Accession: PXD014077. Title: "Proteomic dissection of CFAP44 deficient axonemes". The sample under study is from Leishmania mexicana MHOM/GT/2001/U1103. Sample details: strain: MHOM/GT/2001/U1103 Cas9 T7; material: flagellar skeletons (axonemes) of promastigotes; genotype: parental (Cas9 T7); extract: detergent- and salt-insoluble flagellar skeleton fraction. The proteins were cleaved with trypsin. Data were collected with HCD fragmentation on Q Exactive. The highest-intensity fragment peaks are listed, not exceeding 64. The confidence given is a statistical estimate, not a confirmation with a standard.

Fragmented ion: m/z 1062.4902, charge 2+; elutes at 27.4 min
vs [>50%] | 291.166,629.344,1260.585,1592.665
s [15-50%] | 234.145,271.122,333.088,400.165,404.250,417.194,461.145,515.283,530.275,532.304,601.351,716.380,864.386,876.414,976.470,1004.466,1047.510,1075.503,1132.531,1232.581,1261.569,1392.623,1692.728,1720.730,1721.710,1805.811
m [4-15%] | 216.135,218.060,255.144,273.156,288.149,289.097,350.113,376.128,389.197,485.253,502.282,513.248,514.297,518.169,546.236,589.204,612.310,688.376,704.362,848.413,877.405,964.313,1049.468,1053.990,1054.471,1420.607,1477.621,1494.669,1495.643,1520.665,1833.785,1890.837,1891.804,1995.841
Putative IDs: {"MREIVSC[Carbamidomethyl]QAGQC[Carbamidomethyl]GN[Deamidated]QIGSK": "confident"}
Mods: carbamidomethylation on C7, carbamidomethylation on C12 and deamidation on N14; Molecular formula: C83H142N28O31S3; Precursor mass error: +4.7 ppm; Explained intensity: 89%; Backbone bonds with an ion: 16 of 18; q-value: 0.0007; Measured neutral mass: 2122.966 Da; Residues whose order the peaks leave open: M1-R2, S18-K19
Interpreted peaks:
mz,ion
216.135,y(2)-H2O+
218.060,internal C[Carbamidomethyl]G
234.145,y(2)+
271.122,b(2)-NH3+
273.156,y(3)-H2O+
288.149,b(2)+
289.097,internal C[Carbamidomethyl]Q
291.166,y(3)+
333.088,internal C[Carbamidomethyl]GN[Deamidated]
376.128,internal SC[Carbamidomethyl]Q
389.197,a(3)+
400.165,b(3)-NH3+
404.250,y(4)+
417.194,b(3)+
461.145,internal QC[Carbamidomethyl]GN[Deamidated]
502.282,a(4)+
513.248,b(4)-NH3+
514.297,y(5)-H2O+
515.283,y(5)-NH3+
530.275,b(4)+
532.304,y(5)+
601.351,a(5)+
612.310,b(5)-NH3+
629.344,b(5)+
704.362,y(7)+
716.380,b(6)+
848.413,a(7)+
864.386,y(8)+
876.414,b(7)+
976.470,a(8)+
1004.466,b(8)+
1047.510,a(9)+
1049.468,y(10)+
1053.990,p-NH3++
1075.503,b(9)+
1132.531,b(10)+
1232.581,a(11)+
1260.585,b(11)+
1392.623,a(12)+
1420.607,b(12)+
1477.621,b(13)+
1495.643,y(14)+
1592.665,b(14)+
1692.728,a(15)+
1720.730,b(15)+
1805.811,a(16)+
1833.785,b(16)+
1890.837,b(17)+